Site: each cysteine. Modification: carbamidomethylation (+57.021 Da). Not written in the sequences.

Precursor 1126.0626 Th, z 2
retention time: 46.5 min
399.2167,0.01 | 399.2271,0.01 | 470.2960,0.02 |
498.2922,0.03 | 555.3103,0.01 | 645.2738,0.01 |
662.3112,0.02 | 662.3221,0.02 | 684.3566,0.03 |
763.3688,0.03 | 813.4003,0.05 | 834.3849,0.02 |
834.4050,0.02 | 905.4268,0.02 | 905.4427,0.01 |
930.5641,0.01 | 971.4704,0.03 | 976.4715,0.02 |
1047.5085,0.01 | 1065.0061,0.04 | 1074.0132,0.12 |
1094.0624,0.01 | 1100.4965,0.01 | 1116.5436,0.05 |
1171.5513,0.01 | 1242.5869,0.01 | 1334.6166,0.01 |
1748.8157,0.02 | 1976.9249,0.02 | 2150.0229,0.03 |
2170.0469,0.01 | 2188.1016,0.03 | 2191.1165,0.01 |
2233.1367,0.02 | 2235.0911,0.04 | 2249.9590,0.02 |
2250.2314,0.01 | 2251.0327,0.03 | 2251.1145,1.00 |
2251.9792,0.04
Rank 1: LAEDTDNNSM(+15.99)TILNSLLKDK, toss-up, 60%
Precursor neutral mass: 2250.111 Da
Labelled peaks: y8 (930.5641), b6 (645.2738), b16 (1748.8157), precursor-CH4SO++ (1094.0624), precursor (2251.1145)

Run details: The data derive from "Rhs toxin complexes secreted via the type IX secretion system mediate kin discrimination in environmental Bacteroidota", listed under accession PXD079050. Biological source: Chryseobacterium nematophagum. Experimental condition: material: culture supernatant (secreted proteins); time: overnight culture; extract: TCA precipitation. The protein sample was treated with trypsin for digestion. Tandem mass spectra were obtained on timsTOF HT.